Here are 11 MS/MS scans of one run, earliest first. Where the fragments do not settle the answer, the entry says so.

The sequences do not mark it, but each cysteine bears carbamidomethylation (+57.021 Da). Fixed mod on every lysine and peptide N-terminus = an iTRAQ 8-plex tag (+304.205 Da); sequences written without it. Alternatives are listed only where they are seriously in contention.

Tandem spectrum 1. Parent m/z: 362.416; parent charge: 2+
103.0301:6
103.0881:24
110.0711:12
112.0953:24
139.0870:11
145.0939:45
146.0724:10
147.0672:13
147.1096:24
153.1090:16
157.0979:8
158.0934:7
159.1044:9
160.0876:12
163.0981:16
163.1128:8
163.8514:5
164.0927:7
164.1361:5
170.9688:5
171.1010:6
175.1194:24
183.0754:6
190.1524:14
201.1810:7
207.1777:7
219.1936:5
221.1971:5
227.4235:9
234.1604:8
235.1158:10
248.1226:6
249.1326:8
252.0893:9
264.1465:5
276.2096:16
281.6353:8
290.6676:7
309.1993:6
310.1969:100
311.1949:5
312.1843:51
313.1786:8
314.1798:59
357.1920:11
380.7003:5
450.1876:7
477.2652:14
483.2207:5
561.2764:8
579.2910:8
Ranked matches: none found
Neutral mass: 722.817 Da

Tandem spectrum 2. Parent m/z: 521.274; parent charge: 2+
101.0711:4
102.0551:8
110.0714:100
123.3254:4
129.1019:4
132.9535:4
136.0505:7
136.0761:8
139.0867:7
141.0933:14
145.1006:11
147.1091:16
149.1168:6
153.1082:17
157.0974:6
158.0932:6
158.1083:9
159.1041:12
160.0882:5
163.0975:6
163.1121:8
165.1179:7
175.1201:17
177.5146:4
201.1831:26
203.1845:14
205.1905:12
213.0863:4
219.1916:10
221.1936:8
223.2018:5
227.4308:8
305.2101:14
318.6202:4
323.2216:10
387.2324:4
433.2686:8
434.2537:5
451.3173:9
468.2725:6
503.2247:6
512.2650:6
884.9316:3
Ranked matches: unknown
Neutral mass: 1040.533 Da

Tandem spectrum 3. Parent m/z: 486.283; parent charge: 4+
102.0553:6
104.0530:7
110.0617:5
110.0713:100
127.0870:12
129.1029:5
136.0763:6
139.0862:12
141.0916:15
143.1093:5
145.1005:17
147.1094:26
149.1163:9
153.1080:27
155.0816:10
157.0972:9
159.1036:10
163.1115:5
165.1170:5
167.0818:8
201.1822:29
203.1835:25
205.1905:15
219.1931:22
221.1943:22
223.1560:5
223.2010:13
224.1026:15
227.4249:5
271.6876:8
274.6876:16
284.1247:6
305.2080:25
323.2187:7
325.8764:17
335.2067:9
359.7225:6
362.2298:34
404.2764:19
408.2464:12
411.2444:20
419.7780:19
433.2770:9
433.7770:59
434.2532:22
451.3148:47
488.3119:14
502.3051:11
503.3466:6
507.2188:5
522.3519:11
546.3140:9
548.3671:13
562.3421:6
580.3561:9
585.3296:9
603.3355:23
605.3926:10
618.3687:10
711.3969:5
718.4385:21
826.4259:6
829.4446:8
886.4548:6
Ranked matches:
* EKHLDMEK | highly likely
PTMs: only the fixed ones
Theoretical neutral mass: 1941.1122 Da
Explained intensity: 34%
Bond coverage: 7 of 7
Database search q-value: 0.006
Neutral mass: 1941.103 Da
Assignments:
451.3148	y1
580.3561	y2
711.3969	y3
826.4259	y4
434.2532	b1
433.7770	b2²⁺
502.3051	b3²⁺
335.2067	b3³⁺
411.2444	b5³⁺
562.3421	y2-H2O
102.0553	imm. E
104.0530	imm. M
110.0713	imm. H
305.2080	cleaved tag

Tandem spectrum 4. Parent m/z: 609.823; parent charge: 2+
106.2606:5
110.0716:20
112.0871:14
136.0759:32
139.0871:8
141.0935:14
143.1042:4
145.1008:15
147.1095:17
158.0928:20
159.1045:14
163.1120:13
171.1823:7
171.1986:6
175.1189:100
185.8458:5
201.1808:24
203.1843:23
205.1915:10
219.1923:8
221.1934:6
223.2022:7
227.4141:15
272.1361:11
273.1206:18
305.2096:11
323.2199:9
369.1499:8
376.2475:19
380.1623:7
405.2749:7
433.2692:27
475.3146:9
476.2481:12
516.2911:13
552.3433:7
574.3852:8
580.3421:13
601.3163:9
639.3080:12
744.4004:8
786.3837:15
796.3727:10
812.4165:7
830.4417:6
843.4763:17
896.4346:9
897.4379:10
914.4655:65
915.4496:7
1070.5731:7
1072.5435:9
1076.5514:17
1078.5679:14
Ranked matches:
* QFYSVDR | more likely than not
Neutral mass: 1217.631 Da
Assignments:
175.1189	y1
476.2481	y4
639.3080	y5
786.3837	y6
433.2692	b1
580.3421	b2
830.4417	b4
158.0928	y1-NH3
272.1361	y2-H2O
273.1206	y2-NH3
812.4165	b4-H2O
405.2749	a1
552.3433	a2
601.3163	p-NH3²⁺
112.0871	imm. R-NH3
136.0759	imm. Y

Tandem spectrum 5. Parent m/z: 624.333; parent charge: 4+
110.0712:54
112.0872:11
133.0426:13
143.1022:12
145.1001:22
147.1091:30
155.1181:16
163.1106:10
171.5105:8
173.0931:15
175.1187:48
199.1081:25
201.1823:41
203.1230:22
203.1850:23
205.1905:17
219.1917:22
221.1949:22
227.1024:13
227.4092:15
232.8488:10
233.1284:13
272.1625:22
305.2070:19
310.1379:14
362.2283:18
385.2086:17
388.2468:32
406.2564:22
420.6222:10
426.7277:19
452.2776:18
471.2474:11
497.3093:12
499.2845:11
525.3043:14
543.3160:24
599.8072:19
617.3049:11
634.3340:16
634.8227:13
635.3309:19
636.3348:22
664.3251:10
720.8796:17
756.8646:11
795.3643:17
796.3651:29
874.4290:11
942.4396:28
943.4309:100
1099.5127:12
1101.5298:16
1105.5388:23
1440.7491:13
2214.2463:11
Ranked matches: unidentified
Neutral mass: 2493.303 Da

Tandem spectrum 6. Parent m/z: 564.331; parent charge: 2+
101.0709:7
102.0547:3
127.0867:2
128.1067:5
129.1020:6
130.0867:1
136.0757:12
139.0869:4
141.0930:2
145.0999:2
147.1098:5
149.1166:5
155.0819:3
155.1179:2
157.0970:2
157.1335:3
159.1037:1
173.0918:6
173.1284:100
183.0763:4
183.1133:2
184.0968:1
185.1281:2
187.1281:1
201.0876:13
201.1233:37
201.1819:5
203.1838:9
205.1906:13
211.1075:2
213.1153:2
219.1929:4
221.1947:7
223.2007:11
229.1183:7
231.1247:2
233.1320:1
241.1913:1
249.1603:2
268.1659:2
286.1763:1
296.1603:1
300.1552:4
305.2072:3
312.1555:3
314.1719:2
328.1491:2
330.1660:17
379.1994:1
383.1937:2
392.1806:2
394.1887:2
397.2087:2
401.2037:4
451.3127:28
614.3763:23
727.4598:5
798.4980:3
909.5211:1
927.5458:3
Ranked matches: unknown
Neutral mass: 1126.647 Da

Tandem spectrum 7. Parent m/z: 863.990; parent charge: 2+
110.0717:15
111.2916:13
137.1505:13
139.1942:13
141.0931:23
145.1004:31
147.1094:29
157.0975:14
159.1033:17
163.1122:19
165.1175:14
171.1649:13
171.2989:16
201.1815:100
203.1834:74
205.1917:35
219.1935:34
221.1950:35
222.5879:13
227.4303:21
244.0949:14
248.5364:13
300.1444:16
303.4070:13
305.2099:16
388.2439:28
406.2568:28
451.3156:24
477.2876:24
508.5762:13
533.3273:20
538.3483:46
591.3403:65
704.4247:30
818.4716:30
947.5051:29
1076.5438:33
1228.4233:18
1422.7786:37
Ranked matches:
* TANLNEEISK | almost certain
PTMs: only the fixed ones
Theoretical neutral mass: 1725.9722 Da
Explained intensity: 29%
Bond coverage: 8 of 9
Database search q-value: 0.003
Neutral mass: 1725.965 Da
Assignments:
451.3156	y1
538.3483	y2
406.2568	b1
591.3403	b3
704.4247	b4
818.4716	b5
947.5051	b6
1076.5438	b7
305.2099	cleaved tag

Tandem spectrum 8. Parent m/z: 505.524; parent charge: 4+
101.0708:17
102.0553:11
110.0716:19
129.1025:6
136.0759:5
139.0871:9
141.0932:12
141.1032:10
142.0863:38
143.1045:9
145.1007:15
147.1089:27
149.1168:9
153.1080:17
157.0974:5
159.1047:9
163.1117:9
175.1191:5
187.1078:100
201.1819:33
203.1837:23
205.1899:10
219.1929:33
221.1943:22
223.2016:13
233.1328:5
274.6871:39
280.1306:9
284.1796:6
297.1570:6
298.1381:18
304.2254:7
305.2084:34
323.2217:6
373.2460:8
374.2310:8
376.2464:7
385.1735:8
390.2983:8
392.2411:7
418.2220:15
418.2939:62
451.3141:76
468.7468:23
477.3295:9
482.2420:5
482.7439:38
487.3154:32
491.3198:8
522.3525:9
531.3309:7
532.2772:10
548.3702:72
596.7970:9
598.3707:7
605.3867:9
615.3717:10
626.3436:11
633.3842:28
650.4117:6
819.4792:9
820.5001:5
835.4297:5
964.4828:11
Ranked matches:
* REMNEVETQFK | about even
Neutral mass: 2018.067 Da
Assignments:
451.3141	y1
835.4297	b4
418.2220	b4²⁺
964.4828	b5
482.7439	b5²⁺
532.2772	b6²⁺
596.7970	b7²⁺
101.0708	imm. Q
102.0553	imm. E

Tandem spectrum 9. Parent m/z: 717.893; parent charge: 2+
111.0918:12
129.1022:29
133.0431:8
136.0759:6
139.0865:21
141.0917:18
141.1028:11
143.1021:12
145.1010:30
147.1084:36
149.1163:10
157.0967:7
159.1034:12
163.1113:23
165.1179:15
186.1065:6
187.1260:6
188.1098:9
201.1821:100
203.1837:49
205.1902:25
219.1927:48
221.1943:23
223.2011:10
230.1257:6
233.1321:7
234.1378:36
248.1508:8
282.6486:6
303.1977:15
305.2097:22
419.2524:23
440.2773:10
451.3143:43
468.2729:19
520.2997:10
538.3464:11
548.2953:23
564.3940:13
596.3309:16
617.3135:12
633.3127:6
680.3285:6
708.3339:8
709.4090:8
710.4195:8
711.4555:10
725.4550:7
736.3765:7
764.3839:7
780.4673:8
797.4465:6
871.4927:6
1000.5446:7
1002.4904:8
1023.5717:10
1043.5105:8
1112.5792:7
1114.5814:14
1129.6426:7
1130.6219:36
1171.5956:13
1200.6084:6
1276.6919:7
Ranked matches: not identified
Neutral mass: 1433.771 Da

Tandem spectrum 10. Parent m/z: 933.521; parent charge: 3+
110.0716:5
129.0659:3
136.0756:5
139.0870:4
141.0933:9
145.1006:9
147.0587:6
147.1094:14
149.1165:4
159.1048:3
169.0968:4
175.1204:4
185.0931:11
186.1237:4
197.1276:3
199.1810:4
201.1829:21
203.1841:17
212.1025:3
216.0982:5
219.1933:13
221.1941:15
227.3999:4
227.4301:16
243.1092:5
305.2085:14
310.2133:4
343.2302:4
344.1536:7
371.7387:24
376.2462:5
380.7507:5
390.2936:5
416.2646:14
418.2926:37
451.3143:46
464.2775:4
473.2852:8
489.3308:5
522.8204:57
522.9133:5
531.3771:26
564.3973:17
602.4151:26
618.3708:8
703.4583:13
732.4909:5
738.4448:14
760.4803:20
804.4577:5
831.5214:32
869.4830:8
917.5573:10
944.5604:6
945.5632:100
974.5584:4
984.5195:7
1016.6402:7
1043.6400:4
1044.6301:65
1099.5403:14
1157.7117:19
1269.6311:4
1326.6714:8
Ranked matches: unassigned
Neutral mass: 2797.541 Da

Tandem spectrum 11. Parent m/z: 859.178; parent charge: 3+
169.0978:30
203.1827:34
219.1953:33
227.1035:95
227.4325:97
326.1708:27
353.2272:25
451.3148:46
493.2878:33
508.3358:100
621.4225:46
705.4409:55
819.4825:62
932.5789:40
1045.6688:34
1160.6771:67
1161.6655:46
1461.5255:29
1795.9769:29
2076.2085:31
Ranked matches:
* STIVNLLDPAPEVSTLIGK | almost certain
PTMs: only the fixed ones
Theoretical neutral mass: 2574.5094 Da
Explained intensity: 63%
Bond coverage: 8 of 18
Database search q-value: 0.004
Neutral mass: 2574.512 Da
Assignments:
451.3148	y1
508.3358	y2
621.4225	y3
493.2878	b2
705.4409	b4
819.4825	b5
932.5789	b6
1160.6771	b8
169.0978	PA internal
227.1035	PE internal
326.1708	LDP internal

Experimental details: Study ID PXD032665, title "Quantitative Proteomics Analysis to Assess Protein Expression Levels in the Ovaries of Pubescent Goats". Organism(s): Capra hircus. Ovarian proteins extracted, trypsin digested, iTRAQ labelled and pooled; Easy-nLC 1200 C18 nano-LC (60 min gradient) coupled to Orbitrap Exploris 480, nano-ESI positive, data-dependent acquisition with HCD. Sample details: strain: Anhui white goat; material: ovary; itraq mix: prepubertal and pubertal ovaries. Protease used: trypsin.